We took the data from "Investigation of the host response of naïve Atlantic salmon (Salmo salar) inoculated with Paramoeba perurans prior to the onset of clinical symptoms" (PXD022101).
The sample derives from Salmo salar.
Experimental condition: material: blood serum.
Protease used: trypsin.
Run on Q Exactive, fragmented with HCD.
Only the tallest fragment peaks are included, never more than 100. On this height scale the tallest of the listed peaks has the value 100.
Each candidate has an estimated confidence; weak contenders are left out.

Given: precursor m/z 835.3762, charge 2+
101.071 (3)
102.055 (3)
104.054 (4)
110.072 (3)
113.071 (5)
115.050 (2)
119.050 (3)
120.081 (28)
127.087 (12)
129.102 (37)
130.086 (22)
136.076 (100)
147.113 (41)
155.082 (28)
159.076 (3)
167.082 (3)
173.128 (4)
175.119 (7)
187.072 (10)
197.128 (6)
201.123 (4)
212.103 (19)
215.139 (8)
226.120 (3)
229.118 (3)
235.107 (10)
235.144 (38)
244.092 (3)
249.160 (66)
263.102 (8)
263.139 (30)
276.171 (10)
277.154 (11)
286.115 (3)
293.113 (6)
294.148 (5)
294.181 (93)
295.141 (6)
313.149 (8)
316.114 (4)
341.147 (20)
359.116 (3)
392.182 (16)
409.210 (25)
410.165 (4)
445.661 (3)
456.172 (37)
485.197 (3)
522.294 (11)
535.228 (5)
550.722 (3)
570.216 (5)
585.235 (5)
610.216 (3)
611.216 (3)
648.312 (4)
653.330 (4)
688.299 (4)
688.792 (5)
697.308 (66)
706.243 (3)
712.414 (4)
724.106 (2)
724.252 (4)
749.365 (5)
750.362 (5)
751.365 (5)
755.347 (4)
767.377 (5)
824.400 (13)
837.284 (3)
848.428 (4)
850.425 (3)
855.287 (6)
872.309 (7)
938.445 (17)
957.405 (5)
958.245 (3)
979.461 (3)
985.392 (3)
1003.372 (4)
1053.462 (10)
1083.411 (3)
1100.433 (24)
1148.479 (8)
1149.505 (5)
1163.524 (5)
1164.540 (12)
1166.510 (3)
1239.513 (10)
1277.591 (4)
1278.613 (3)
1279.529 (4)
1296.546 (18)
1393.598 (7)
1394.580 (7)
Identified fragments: 147.113 y1+ +K, 294.181 y2+ +F, 409.210 y3+ +D, 522.294 y4+ +L, 653.330 y5+ +M, 767.377 y6+ +N, 824.400 y7+ +G, 938.445 y8+ +N, 1053.462 y9+ +D, 1239.513 y11+ +GE, 1296.546 y12+ +G, 1393.598 y13+ +P, 697.308 y13++, 277.154 b2+ +LY, 1148.479 b11+, 129.102 y1-H2O+, 130.086 y1-NH3+, 276.171 y2-H2O+, 392.182 y3-NH3+, 749.365 y6-H2O+, 750.362 y6-NH3+, 1279.529 y12-NH3+, 688.299 y13-H2O++, 688.792 y13-NH3++, 249.160 a2+, 115.050 int. GG, 127.087 int. PG-CO, 155.082 int. PG, 159.076 int. GE-CO, 187.072 int. GE, 201.123 int. LD-CO, 212.103 int. PGG, 229.118 int. LD, 235.107 int. DF-CO, 244.092 int. GGE, 263.102 int. DF, 286.115 int. NGN, 341.147 int. PGGE, 456.172 int. PGGED, 570.216 int. PGGEDN, 102.055 imm. E, 104.054 imm. M, 120.081 imm. F, 136.076 imm. Y
Best hit: LYPGGEDNGNMLDFK [0.99]
Mods: none
Chemical formula: C73H108N18O25S
Mass error: -4.5 ppm
Intensity explained: 73%
Cleavages seen: 12 of 14
Precursor neutral mass: 1668.738 Da
Order taken from the database: L1-Y2, G5-E6